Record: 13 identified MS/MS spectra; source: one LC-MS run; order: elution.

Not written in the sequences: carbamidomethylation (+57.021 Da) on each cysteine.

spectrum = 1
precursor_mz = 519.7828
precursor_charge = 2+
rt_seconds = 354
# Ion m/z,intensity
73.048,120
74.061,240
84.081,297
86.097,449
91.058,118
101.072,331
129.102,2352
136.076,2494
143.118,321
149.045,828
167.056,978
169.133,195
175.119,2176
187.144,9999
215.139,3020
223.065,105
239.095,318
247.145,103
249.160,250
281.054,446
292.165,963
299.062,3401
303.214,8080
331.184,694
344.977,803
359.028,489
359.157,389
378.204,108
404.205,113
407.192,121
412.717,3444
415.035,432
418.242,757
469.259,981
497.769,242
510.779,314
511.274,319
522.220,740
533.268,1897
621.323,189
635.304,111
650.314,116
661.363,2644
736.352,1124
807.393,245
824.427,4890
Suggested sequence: TLYKDDKR (99%)
Modifications: none | Error: +0.5 ppm | Explained intensity: 79% | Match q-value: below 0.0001
Peak annotations:
- y1+ +R, 175.119
- y2+ +K, 303.214
- y3+ +D, 418.242
- y4+ +D, 533.268
- y5+ +K, 661.363
- y5++, 331.184
- y6+ +Y, 824.427
- y6++, 412.717
- y7++ +L, 469.259
- b2+ +TL, 215.139
- b3+ +Y, 378.204
- b5+ +KD, 621.323
- b6+ +D, 736.352
- y6-NH3+, 807.393
- y6-NH3++, 404.205
- a1+, 74.061
- a2+, 187.144
- parent-H2O++, 510.779
- parent-NH3++, 511.274
- internal-YK, 292.165
- internal-KDD, 359.157
- internal-YKD, 407.192
- internal-YKDD, 522.220
- K-NH3 immonium, 84.081
- L/I immonium, 86.097
- Y immonium, 136.076

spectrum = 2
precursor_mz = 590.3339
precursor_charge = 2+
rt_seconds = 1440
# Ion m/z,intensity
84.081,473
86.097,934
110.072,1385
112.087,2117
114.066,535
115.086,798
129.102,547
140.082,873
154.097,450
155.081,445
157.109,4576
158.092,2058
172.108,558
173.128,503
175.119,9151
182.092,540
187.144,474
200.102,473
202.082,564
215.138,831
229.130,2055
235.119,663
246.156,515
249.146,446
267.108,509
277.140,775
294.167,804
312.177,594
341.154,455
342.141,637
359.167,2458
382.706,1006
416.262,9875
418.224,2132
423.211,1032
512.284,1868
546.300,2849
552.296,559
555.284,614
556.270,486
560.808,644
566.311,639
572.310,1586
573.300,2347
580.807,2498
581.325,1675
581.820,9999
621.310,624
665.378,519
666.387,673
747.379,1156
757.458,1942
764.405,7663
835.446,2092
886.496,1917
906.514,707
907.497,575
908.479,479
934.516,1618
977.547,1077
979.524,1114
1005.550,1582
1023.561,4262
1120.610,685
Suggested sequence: RHELLDAVAR (99%)
Modifications: none | Error: +1.1 ppm | Explained intensity: 72% | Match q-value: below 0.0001
Peak annotations:
- y1+ +R, 175.119
- y2+ +A, 246.156
- y4+ +AV, 416.262
- y7+ +LLD, 757.458
- y8+ +E, 886.496
- y9+ +H, 1023.561
- y9++, 512.284
- b2+ +RH, 294.167
- b3+ +E, 423.211
- b6+ +LLD, 764.405
- b6++, 382.706
- b7+ +A, 835.446
- b7++, 418.224
- b8+ +V, 934.516
- b9+ +A, 1005.550
- y1-H2O+, 157.109
- y1-NH3+, 158.092
- y2-NH3+, 229.130
- b2-NH3+, 277.140
- b6-NH3+, 747.379
- a8+, 906.514
- a9+, 977.547
- parent-H2O++, 581.325
- parent-NH3++, 581.820
- internal-HE, 267.108
- L/I immonium, 86.097
- H immonium, 110.072
- R-NH3 immonium, 112.087

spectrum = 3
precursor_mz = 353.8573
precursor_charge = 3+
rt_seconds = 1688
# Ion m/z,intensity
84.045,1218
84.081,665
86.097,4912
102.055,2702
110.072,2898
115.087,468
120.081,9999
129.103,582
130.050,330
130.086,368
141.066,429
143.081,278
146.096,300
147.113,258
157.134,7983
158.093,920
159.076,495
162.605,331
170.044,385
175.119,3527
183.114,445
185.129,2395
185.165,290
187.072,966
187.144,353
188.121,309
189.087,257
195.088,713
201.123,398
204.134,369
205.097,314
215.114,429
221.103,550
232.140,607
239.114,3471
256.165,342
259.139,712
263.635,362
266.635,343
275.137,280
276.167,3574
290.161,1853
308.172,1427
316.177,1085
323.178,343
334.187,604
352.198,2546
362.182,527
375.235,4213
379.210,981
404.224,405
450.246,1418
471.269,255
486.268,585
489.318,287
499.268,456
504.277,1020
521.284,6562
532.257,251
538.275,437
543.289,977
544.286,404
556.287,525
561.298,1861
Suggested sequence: HTIFGEVTR (99%)
Modifications: none | Error: -0.8 ppm | Explained intensity: 61% | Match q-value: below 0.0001
Peak annotations:
- y1+ +R, 175.119
- y2+ +T, 276.167
- y3+ +V, 375.235
- y3++, 188.121
- y4+ +E, 504.277
- y5+ +G, 561.298
- y8+++ +TIF, 308.172
- b2+ +HT, 239.114
- b3+ +I, 352.198
- b4+ +F, 499.268
- b5+ +G, 556.287
- y1-NH3+, 158.093
- y2-NH3+, 259.139
- y4-H2O+, 486.268
- y5-H2O+, 543.289
- b2-H2O+, 221.103
- b3-H2O+, 334.187
- b5-H2O+, 538.275
- a4+, 471.269
- internal-GE-CO, 159.076
- internal-VT-H2O, 183.114
- internal-GE, 187.072
- internal-VT, 201.123
- internal-FG, 205.097
- E-H2O immonium, 84.045
- L/I immonium, 86.097
- E immonium, 102.055
- H immonium, 110.072
- F immonium, 120.081

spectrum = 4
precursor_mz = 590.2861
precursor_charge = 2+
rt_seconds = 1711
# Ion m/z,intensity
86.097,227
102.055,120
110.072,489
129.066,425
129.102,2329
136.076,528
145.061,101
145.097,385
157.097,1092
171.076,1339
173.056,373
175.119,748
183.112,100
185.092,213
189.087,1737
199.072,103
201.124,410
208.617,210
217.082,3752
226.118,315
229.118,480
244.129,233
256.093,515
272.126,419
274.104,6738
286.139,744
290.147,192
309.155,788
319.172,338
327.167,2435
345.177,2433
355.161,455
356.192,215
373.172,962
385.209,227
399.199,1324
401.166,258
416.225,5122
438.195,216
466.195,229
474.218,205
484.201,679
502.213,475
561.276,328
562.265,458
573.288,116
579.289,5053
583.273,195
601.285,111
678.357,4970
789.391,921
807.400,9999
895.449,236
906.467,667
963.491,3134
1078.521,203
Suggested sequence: TDGVEVYPGSR (99%)
Modifications: none | Error: +0.7 ppm | Explained intensity: 88% | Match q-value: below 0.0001
Peak annotations:
- y1+ +R, 175.119
- y3+ +GS, 319.172
- y4+ +P, 416.225
- y5+ +Y, 579.289
- y5++, 290.147
- y6+ +V, 678.357
- y7+ +E, 807.400
- y8+ +V, 906.467
- y9+ +G, 963.491
- y10+ +D, 1078.521
- b2+ +TD, 217.082
- b3+ +G, 274.104
- b4+ +V, 373.172
- b5+ +E, 502.213
- b6+ +V, 601.285
- y4-NH3+, 399.199
- y5-H2O+, 561.276
- y5-NH3+, 562.265
- y7-H2O+, 789.391
- b2-H2O+, 199.072
- b3-H2O+, 256.093
- b4-H2O+, 355.161
- b5-H2O+, 484.201
- b6-H2O+, 583.273
- a2+, 189.087
- a4+, 345.177
- a5+, 474.218
- a6+, 573.288
- internal-GV-CO, 129.102
- internal-GS, 145.061
- internal-GV, 157.097
- internal-DG, 173.056
- internal-VE-CO, 201.124
- internal-VE, 229.118
- internal-DGV, 272.126
- internal-GVE, 286.139
- internal-GVEV, 385.209
- internal-DGVE, 401.166
- E immonium, 102.055
- Y immonium, 136.076

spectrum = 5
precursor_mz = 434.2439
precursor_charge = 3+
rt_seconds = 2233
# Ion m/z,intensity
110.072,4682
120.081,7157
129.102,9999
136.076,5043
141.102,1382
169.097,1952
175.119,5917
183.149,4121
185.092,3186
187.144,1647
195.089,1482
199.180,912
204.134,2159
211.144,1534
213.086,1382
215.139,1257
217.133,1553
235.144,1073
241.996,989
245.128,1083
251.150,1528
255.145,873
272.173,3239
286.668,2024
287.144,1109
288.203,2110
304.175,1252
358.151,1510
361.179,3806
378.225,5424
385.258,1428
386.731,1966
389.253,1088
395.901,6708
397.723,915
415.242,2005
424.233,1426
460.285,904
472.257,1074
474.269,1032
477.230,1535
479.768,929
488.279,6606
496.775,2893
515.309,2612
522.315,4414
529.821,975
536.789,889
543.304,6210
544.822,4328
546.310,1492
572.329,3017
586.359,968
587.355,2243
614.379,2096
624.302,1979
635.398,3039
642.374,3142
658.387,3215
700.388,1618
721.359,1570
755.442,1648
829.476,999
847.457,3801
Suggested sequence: DPLKFQHFIR (99%)
Modifications: none | Error: +0.8 ppm | Explained intensity: 35% | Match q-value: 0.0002
Peak annotations:
- y1+ +R, 175.119
- y2+ +I, 288.203
- y4+ +HF, 572.329
- y4++, 286.668
- y5+ +Q, 700.388
- y6+ +F, 847.457
- y6++, 424.233
- y7++ +K, 488.279
- y8++ +L, 544.822
- y9+++ +P, 395.901
- b2+ +DP, 213.086
- y7-NH3++, 479.768
- a2+, 185.092
- internal-LKF, 389.253
- H immonium, 110.072
- F immonium, 120.081

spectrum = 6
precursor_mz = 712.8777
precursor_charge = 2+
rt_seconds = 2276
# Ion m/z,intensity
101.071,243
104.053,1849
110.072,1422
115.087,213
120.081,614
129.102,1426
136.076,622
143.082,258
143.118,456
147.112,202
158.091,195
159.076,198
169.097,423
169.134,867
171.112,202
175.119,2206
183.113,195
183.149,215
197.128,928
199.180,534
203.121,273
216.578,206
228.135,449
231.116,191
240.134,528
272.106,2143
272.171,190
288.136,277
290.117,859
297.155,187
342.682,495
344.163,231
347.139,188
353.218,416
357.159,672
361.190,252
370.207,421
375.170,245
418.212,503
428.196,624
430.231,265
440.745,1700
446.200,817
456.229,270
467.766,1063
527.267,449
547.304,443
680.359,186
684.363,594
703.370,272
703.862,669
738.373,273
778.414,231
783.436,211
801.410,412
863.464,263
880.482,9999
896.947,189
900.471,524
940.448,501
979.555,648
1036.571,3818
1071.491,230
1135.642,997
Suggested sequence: ASMVGVPVHCLVR (99%)
Modifications: only the fixed ones | Error: -1.4 ppm | Explained intensity: 71% | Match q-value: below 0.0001
Peak annotations:
- y1+ +R, 175.119
- y4+ +CLV, 547.304
- y5+ +H, 684.363
- y6+ +V, 783.436
- y7+ +P, 880.482
- y7++, 440.745
- y8+ +V, 979.555
- y9+ +G, 1036.571
- y10+ +V, 1135.642
- b2+ +AS, 159.076
- b3+ +M, 290.117
- b5+ +VG, 446.200
- y1-NH3+, 158.091
- y7-NH3+, 863.464
- b3-H2O+, 272.106
- b5-H2O+, 428.196
- b6-H2O+, 527.267
- a5+, 418.212
- parent-H2O++, 703.862
- internal-VP-CO, 169.134
- internal-VP, 197.128
- internal-MV-CO, 203.121
- internal-MV, 231.116
- internal-MVG, 288.136
- internal-VGVP, 353.218
- internal-SMVG, 375.170
- M immonium, 104.053
- H immonium, 110.072

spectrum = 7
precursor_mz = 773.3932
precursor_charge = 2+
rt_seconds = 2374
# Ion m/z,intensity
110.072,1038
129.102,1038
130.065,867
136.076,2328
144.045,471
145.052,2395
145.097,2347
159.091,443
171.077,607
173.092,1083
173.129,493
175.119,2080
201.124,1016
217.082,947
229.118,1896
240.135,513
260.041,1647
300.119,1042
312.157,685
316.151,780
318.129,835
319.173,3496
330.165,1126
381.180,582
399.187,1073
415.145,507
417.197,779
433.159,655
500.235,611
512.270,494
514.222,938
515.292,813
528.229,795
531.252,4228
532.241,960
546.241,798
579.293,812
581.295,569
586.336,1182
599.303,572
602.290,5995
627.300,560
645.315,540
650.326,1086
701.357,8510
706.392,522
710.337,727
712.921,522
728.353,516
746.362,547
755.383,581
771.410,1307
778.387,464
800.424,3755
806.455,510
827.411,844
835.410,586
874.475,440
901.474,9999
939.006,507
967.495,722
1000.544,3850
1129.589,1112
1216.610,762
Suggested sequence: LDTSEVTVVAPDSGR (99%)
Modifications: none | Error: +2.3 ppm | Explained intensity: 68% | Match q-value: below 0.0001
Peak annotations:
- y1+ +R, 175.119
- y3+ +SG, 319.173
- y5+ +PD, 531.252
- y6+ +A, 602.290
- y7+ +V, 701.357
- y8+ +V, 800.424
- y9+ +T, 901.474
- y10+ +V, 1000.544
- y11+ +E, 1129.589
- y12+ +S, 1216.610
- b2+ +LD, 229.118
- b3+ +T, 330.165
- b4+ +S, 417.197
- b5+ +E, 546.241
- b6+ +V, 645.315
- b7+ +T, 746.362
- y5-NH3+, 514.222
- y13-H2O++, 650.326
- b3-H2O+, 312.157
- b4-H2O+, 399.187
- b5-H2O+, 528.229
- b6-H2O+, 627.300
- b7-H2O+, 728.353
- b8-H2O+, 827.411
- a2+, 201.124
- internal-DT, 217.082
- internal-PDS, 300.119
- internal-SEV, 316.151
- internal-TSE, 318.129
- internal-DTSE, 433.159

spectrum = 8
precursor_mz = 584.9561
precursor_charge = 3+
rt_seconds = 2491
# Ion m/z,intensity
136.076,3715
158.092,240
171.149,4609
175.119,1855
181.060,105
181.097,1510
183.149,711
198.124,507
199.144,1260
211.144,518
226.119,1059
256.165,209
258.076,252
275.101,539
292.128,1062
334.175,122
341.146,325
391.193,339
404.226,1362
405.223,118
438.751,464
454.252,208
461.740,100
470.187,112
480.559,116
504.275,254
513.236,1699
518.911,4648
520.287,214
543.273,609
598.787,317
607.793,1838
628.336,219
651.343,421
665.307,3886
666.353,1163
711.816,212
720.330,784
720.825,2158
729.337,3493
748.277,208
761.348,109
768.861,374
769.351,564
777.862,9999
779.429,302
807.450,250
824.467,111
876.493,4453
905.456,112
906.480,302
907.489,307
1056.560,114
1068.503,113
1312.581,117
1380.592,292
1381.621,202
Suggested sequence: VVPQDEYDRFISER (99%)
Modifications: none | Error: -0.8 ppm | Explained intensity: 74% | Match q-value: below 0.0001
Peak annotations:
- y1+ +R, 175.119
- y3+ +SE, 391.193
- y4+ +I, 504.275
- y5+ +F, 651.343
- y6+ +R, 807.450
- y6++, 404.226
- y7++ +D, 461.740
- y8++ +Y, 543.273
- y9++ +E, 607.793
- y10++ +D, 665.307
- y11++ +Q, 729.337
- y12++ +P, 777.862
- y12+++, 518.911
- b2+ +VV, 199.144
- y1-NH3+, 158.092
- y7-NH3+, 905.456
- y8-NH3+, 1068.503
- y9-H2O++, 598.787
- y10-NH3+, 1312.581
- y11-H2O++, 720.330
- y11-NH3++, 720.825
- y12-H2O++, 768.861
- y12-NH3++, 769.351
- a2+, 171.149
- internal-PQ-CO, 198.124
- internal-PQ, 226.119
- internal-PQD, 341.146
- internal-PQDE, 470.187
- internal-PQDEYD, 748.277
- Y immonium, 136.076

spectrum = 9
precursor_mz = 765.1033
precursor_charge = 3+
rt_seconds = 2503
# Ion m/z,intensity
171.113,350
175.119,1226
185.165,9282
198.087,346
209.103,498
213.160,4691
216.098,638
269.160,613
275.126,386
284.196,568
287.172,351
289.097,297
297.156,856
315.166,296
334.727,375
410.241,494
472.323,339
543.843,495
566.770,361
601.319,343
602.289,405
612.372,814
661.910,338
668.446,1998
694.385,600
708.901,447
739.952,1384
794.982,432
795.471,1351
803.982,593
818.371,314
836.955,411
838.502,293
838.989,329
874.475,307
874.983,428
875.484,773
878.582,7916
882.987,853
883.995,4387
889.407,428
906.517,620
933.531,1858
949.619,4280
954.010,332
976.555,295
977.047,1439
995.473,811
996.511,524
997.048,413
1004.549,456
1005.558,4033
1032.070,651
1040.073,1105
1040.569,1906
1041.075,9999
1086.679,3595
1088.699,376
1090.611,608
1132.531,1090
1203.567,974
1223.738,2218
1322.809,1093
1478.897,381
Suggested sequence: LVAGSVCQGVVHHAPLPVVVVR (99%)
Modifications: only the fixed ones | Error: -0.4 ppm | Explained intensity: 82% | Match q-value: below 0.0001
Peak annotations:
- y1+ +R, 175.119
- y4+ +VVV, 472.323
- y6+ +PV, 668.446
- y6++, 334.727
- y8+ +PL, 878.582
- y9+ +A, 949.619
- y10+ +H, 1086.679
- y10++, 543.843
- y11+ +H, 1223.738
- y11++, 612.372
- y12+ +V, 1322.809
- y12++, 661.910
- y14+ +GV, 1478.897
- y14++, 739.952
- y15++ +Q, 803.982
- y16++ +C, 883.995
- y17++ +V, 933.531
- y18++ +S, 977.047
- y19++ +G, 1005.558
- y20++ +A, 1041.075
- y20+++, 694.385
- y21++ +V, 1090.611
- b2+ +LV, 213.160
- b3+ +A, 284.196
- y15-NH3++, 795.471
- y16-NH3++, 875.484
- y19-NH3++, 997.048
- y20-H2O++, 1032.070
- b5-H2O+, 410.241
- a2+, 185.165
- internal-VA, 171.113
- internal-AGS-H2O, 198.087
- internal-HA, 209.103
- internal-AGS, 216.098
- internal-HH, 275.126
- internal-CQ, 289.097
- internal-VAGS, 315.166

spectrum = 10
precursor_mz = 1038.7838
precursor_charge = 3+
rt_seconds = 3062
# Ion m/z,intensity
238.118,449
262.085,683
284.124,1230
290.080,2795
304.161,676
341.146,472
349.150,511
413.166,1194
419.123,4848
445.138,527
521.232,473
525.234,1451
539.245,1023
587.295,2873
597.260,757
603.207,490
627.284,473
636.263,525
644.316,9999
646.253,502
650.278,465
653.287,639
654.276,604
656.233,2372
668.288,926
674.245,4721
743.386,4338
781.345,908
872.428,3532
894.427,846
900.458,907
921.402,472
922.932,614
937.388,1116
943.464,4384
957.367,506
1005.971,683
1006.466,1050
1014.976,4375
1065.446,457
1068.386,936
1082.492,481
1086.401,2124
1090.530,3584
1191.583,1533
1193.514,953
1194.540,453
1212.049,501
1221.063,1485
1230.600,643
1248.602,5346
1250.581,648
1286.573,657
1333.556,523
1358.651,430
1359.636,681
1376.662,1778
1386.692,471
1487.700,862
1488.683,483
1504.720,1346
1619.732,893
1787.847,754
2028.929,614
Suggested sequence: CEEPSAPADEPSGPADQQGTFAEVGPWER (99%)
Modifications: only the fixed ones | Error: -0.4 ppm | Explained intensity: 85% | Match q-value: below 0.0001
Peak annotations:
- y2+ +ER, 304.161
- y4+ +PW, 587.295
- y5+ +G, 644.316
- y6+ +V, 743.386
- y7+ +E, 872.428
- y8+ +A, 943.464
- y9+ +F, 1090.530
- y10+ +T, 1191.583
- y11+ +G, 1248.602
- y12+ +Q, 1376.662
- y13+ +Q, 1504.720
- y14+ +D, 1619.732
- y16+ +PA, 1787.847
- y16++, 894.427
- y17++ +G, 922.932
- y19+ +PS, 2028.929
- y19++, 1014.976
- y23++, 1221.063
- b2+ +CE, 290.080
- b3+ +E, 419.123
- b5+ +PS, 603.207
- b6+ +A, 674.245
- b9+ +PAD, 957.367
- b10+ +E, 1086.401
- y5-NH3+, 627.284
- y11-H2O+, 1230.600
- y12-H2O+, 1358.651
- y12-NH3+, 1359.636
- y13-NH3+, 1487.700
- y19-H2O++, 1005.971
- y19-NH3++, 1006.466
- y23-H2O++, 1212.049
- b6-H2O+, 656.233
- b10-H2O+, 1068.386
- a2+, 262.085
- a6+, 646.253
- internal-PAD, 284.124
- internal-GPAD, 341.146
- internal-PADE, 413.166
- internal-PSGPAD, 525.234
- internal-PSAPAD, 539.245
- internal-PADQQG, 597.260

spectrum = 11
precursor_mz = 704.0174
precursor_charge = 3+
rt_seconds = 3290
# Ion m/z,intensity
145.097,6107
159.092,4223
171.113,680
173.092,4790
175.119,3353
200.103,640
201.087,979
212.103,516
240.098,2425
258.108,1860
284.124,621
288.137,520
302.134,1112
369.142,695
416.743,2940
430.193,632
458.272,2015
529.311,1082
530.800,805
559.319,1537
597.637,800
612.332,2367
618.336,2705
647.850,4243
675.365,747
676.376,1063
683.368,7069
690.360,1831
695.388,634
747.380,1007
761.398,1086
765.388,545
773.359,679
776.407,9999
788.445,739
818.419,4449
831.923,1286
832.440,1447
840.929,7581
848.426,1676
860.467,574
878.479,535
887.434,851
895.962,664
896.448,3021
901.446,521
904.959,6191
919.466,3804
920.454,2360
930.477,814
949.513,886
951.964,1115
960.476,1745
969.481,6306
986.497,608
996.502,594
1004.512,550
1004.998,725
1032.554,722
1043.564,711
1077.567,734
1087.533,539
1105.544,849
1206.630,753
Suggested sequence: TAEQEWAAYLDRFPSVAR (99%)
Modifications: none | Error: +1.1 ppm | Explained intensity: 68% | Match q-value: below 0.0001
Peak annotations:
- y1+ +R, 175.119
- y5+, 529.311
- y6+ +F, 676.376
- y7++ +R, 416.743
- y9++ +LD, 530.800
- y10++ +Y, 612.332
- y11++ +A, 647.850
- y12++ +A, 683.368
- y13++ +W, 776.407
- y14++ +E, 840.929
- y15++ +Q, 904.959
- y16++ +E, 969.481
- y17++ +A, 1004.998
- b2+ +TA, 173.092
- b3+ +E, 302.134
- b4+ +Q, 430.193
- y8-NH3+, 930.477
- y9-NH3+, 1043.564
- y10-NH3+, 1206.630
- y14-H2O++, 831.923
- y15-NH3++, 896.448
- y16-H2O++, 960.476
- b3-H2O+, 284.124
- a2+, 145.097
- internal-VA, 171.113
- internal-AE, 201.087
- internal-EQ-H2O, 240.098
- internal-EQ, 258.108
- W immonium, 159.092

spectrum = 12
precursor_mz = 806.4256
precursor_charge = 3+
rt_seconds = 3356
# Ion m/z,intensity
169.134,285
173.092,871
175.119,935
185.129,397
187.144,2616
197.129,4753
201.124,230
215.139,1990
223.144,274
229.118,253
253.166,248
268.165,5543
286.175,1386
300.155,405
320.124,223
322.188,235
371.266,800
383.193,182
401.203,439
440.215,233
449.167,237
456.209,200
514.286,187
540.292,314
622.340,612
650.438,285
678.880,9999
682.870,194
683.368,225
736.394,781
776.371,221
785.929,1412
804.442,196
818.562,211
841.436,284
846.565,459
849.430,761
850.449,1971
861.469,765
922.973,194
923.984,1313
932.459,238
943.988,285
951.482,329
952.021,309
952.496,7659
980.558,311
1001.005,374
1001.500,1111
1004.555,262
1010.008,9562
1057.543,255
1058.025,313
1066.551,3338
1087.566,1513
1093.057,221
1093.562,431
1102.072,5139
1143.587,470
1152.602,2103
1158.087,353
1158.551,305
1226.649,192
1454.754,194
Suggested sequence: ITAIDGFEVDIRPEAHLAFFR (99%)
Modifications: none | Error: +0.4 ppm | Explained intensity: 91% | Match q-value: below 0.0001
Peak annotations:
- y1+ +R, 175.119
- y2+ +F, 322.188
- y4+ +AF, 540.292
- y7+ +AHL, 861.469
- y9+ +PE, 1087.566
- y10++ +R, 622.340
- y11++ +I, 678.880
- y12++ +D, 736.394
- y13++ +V, 785.929
- y14++ +E, 850.449
- y15++ +F, 923.984
- y16++ +G, 952.496
- y17++ +D, 1010.008
- y18++ +I, 1066.551
- y19++ +A, 1102.072
- y20++ +T, 1152.602
- b2+ +IT, 215.139
- b3+ +A, 286.175
- b5+ +ID, 514.286
- y10-NH3+, 1226.649
- y12-NH3+, 1454.754
- y14-H2O++, 841.436
- y16-NH3++, 943.988
- y17-H2O++, 1001.005
- y17-NH3++, 1001.500
- y18-H2O++, 1057.543
- y18-NH3++, 1058.025
- y19-H2O++, 1093.057
- y19-NH3++, 1093.562
- y20-H2O++, 1143.587
- b2-H2O+, 197.129
- b3-H2O+, 268.165
- a2+, 187.144
- internal-TA, 173.092
- internal-AI, 185.129
- internal-ID-CO, 201.124
- internal-ID, 229.118
- internal-AID, 300.155
- internal-DGF, 320.124
- internal-TAID, 401.203
- internal-DGFE, 449.167

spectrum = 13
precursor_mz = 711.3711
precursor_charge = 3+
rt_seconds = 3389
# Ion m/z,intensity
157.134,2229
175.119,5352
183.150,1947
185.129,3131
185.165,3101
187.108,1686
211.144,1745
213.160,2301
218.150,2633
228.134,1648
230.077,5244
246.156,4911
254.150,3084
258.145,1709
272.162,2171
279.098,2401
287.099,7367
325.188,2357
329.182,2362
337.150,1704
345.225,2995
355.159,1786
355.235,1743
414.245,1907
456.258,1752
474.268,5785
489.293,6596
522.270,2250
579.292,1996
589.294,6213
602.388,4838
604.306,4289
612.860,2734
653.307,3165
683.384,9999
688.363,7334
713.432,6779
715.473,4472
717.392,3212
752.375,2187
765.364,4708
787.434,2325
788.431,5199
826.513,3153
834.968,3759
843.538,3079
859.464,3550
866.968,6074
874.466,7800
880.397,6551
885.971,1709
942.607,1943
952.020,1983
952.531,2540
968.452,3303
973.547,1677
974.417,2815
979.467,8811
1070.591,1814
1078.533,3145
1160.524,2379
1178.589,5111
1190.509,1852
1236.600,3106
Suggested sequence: DNGIGM[+15.9949]SRDEVVQLIGTIAK (90%)
Modifications: oxidation on M6 | Error: -1.3 ppm | Explained intensity: 19% | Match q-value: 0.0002
Peak annotations:
- y2+ +AK, 218.150
- y6+, 602.388
- y7+ +L, 715.473
- y8+ +Q, 843.538
- y9+ +V, 942.607
- y16++, 866.968
- y18++ +GI, 952.020
- b2+ +DN, 230.077
- b3+ +G, 287.099
- b11+, 1190.509
- y16-CH4SO++, 834.968

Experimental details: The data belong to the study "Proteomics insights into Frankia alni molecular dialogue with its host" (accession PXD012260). Material from Frankia alni ACN14a was analysed. Proteomic profiling of the nitrogen-fixing actinobacterium Frankia alni ACN14a to define proteins involved in its molecular dialogue with its actinorhizal plant host. Recorded for this sample: strain: ACN14a. Protein digestion was performed with trypsin. Instrument: Q Exactive.